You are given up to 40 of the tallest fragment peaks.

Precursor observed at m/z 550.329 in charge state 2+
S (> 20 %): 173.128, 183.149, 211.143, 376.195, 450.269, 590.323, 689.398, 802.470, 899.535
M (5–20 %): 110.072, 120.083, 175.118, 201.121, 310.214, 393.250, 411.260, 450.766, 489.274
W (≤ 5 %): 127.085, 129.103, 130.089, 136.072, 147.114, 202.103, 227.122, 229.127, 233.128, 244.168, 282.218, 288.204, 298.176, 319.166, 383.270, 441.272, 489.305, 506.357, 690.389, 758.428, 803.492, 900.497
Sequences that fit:
1. SLPLVTIGGSR [confident, 99%]
PTMs: none; Monoisotopic mass: 1098.6397 Da; Bond coverage: 8 of 10; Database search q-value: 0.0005; Precursor neutral mass: 1098.643 Da; Residues whose order the peaks leave open: S1-L2, G9-S10
Ions assigned:
mz,ion
175.118,y1
319.166,y3
376.195,y4
489.274,y5
590.323,y6
689.398,y7
802.470,y8
899.535,y9
450.269,y9++
201.121,b2
298.176,b3
411.260,b4
441.272,y9-H2O++
393.250,b4-H2O
173.128,a2
183.149,internal LP-CO
211.143,internal LP
310.214,internal PLV

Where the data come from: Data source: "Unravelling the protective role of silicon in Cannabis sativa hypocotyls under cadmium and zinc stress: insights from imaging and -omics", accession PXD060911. Taxonomy: Cannabis sativa. Experimental condition: material: hypocotyl; treatment: cadmium + silicon. The proteins had been digested by trypsin. Which instrument and fragmentation? TripleTOF 6600 and CID.